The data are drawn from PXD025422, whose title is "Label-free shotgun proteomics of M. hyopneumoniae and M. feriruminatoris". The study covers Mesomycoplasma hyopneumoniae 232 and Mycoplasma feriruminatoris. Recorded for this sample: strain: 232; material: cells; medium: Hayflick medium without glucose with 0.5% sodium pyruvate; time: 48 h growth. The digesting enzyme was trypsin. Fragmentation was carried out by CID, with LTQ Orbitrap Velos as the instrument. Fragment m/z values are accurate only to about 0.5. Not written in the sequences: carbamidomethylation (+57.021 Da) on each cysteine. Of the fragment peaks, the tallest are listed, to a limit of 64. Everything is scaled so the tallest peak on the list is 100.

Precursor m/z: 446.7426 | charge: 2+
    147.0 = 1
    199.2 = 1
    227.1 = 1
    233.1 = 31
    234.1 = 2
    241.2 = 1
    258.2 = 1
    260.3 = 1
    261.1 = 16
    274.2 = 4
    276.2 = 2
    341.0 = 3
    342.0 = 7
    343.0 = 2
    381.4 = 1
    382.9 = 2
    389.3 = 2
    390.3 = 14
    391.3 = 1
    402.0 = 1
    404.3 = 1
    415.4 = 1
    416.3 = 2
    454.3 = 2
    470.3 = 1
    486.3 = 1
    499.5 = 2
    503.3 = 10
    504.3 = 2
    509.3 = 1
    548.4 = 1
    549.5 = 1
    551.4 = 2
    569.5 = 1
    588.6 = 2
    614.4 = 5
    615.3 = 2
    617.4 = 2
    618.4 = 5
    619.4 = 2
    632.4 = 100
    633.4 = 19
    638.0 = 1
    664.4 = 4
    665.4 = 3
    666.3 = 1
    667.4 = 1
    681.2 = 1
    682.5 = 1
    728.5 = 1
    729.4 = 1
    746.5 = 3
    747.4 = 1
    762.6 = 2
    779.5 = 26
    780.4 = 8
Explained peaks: a2 (233.1), b2 (261.1), y3 (389.3), b3 (390.3), b3 isotope (391.3), y4 (503.3), b4 (504.3), y5-H2O (614.4), y5 (632.4), y5 isotope (633.4), b6 (746.5), b6 isotope (747.4), y6 (779.5), y6 isotope (780.4)
Potential peptides:
1) LFENLEK, confident
Modified residues: none
Molecular formula: C41H65N9O13
Monoisotopic mass: 891.4702 Da
Error: +0.5 ppm
Intensity explained: 75%
Bond coverage: 5 of 6
From protein: Lppt protein (mhp384, Q600S0)
Species: Mesomycoplasma hyopneumoniae
Residues the ladder does not order: L5-E6